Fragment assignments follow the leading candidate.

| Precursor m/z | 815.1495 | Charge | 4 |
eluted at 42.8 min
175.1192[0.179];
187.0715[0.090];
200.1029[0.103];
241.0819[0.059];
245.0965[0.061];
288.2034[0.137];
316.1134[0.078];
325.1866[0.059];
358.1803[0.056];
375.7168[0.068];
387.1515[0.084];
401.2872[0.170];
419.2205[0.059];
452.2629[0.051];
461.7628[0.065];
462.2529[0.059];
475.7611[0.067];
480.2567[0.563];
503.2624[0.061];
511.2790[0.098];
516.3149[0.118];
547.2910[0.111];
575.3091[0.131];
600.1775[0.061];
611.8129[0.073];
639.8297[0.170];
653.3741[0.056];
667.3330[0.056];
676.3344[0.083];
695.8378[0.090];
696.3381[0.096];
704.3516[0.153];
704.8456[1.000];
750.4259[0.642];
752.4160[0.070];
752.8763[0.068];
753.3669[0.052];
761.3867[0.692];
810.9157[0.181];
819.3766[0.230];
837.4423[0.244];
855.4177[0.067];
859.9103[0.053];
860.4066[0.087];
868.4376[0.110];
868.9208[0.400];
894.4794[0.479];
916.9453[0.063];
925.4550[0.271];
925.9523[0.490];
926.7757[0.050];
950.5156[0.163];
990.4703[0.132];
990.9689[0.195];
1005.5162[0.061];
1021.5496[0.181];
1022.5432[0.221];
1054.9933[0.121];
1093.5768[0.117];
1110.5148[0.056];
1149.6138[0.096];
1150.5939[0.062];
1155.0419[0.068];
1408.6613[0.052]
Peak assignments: y1 175.1192, internal GE 187.0715, internal AQ 200.1029, internal PM(ox) 245.0965, y2 288.2034, internal GEE 316.1134, b3-H2O 325.1866, internal PM(ox)I 358.1803, y6²⁺ 375.7168, internal QEE 387.1515, y3 401.2872, b7²⁺ 419.2205, a4 452.2629, b8²⁺ 475.7611, b4 480.2567, y9-NH3²⁺ 503.2624, b9²⁺ 511.2790, y4 516.3149, y10²⁺ 547.2910, b10²⁺ 575.3091, y11²⁺ 611.8129, b11²⁺ 639.8297, y5 653.3741, y12-H2O²⁺ 667.3330, y12²⁺ 676.3344, b12-NH3²⁺ 695.8378, y13-NH3²⁺ 696.3381, b12²⁺ 704.3516, y13²⁺ 704.8456, y6 750.4259, y14-NH3²⁺ 752.8763, y14²⁺ 761.3867, y15²⁺ 810.9157, b14²⁺ 819.3766, b15-H2O²⁺ 859.9103, b15-NH3²⁺ 860.4066, y16²⁺ 868.4376, b15²⁺ 868.9208, y8 894.4794, b16-NH3²⁺ 916.9453, b16²⁺ 925.4550, y17²⁺ 925.9523, y25³⁺ 926.7757, b8 950.5156, y18²⁺ 990.4703, y18²⁺ M+1 990.9689, y9-NH3 1005.5162, b9 1021.5496, y9 1022.5432, y19²⁺ 1054.9933, y10 1093.5768, y20-NH3²⁺ 1110.5148, b10 1149.6138
Best candidate: DKVHPM(ox)ILAQEEDDVLGEEAQGSPHDIIR (confidence 0.99)
Elemental formula: C138H221N39O50S
Calculated monoisotopic mass: 3256.5670 Da
Precursor mass error: +0.6 ppm
Explained intensity: 92%

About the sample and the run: The specimen is from Homo sapiens. Proteins were digested with trypsin. Peptides were fragmented with HCD.